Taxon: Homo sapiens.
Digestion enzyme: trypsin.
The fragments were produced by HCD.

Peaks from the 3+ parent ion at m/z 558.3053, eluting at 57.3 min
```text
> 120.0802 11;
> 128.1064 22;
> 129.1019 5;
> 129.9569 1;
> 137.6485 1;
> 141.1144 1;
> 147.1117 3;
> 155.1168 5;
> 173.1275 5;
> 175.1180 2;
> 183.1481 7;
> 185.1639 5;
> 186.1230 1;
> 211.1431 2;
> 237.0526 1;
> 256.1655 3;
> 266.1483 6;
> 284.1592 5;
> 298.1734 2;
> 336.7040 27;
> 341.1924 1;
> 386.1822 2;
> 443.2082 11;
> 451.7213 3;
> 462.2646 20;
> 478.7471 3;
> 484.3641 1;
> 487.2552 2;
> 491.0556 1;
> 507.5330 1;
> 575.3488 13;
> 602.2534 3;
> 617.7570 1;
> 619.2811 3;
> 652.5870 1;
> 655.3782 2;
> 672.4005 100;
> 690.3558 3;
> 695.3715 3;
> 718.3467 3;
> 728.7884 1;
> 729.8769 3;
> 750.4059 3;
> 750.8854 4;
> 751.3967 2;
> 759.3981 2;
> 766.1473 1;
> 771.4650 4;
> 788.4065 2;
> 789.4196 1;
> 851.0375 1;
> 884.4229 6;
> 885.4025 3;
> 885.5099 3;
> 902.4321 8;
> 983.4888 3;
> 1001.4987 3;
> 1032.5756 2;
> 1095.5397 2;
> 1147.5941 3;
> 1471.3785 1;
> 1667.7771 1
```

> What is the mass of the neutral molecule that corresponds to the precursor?
M = (m/z − 1.00728) × 3 = 1671.894 Da.

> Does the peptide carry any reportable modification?
Yes. What should be reported: acetylation on the N-terminus.

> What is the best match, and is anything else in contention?
(+42.01)-LQGGKDFNVPLSISR
Probability: 0.99

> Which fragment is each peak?
y1	175.1180
y4	462.2646
y5	575.3488
y6	672.4005
y6 2+	336.7040
y7	771.4650
y8	885.5099
y9	1032.5756
y10	1147.5941
y13 2+	695.3715
y14 2+	759.3981
b2	284.1592
b8	902.4321
b8 2+	451.7213
b9	1001.4987
y6-NH3	655.3782
y14-NH3 2+	750.8854
b2-H2O	266.1483
b7-NH3 2+	386.1822
b8-H2O	884.4229
b8-NH3	885.4025
b8-NH3 2+	443.2082
b9-H2O	983.4888
a1	128.1064
a2	256.1655
PL-CO internal	183.1481
GK internal	186.1230
PL internal	211.1431
PLS internal	298.1734
imm. F	120.0802

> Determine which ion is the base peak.
The identity of the m/z 672.4005 peak is y6: the last 6 residues (PLSISR), charge 1+.

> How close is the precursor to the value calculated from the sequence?
The deviation from the calculated m/z of 558.3054 is -0.2 ppm.